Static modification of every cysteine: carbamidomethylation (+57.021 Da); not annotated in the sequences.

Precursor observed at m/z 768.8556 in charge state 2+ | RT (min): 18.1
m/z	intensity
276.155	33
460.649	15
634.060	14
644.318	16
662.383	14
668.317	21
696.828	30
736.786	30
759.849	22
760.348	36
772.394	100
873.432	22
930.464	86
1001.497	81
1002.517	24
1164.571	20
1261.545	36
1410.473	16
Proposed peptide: SGGGGGYAGTPQRDEK
Match confidence: confident, 99%
Alternative assignments: -
Mods: none; Molecular formula: C62H97N21O25; Matched intensity: 79%; Bond coverage: 8 of 15; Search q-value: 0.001; Protein's organism: Ramazzottius varieornatus; Measured neutral mass: 1535.697 Da
Peak annotations:
  276.155 y2
  772.394 y6
  873.432 y7
  930.464 y8
  1001.497 y9
  1164.571 y10
  668.317 y13²⁺
  696.828 y14²⁺
  1261.545 b14
  759.849 precursor-H2O²⁺
  760.348 precursor-NH3²⁺

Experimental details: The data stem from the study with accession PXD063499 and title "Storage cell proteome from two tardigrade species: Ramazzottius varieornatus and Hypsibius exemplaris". The study covers Ramazzottius varieornatus and Hypsibius exemplaris. Experimental condition: material: storage cells; treatment: starved 48 h. Enzymatic digestion was performed using trypsin. Run on Orbitrap Exploris 480, fragmented with HCD.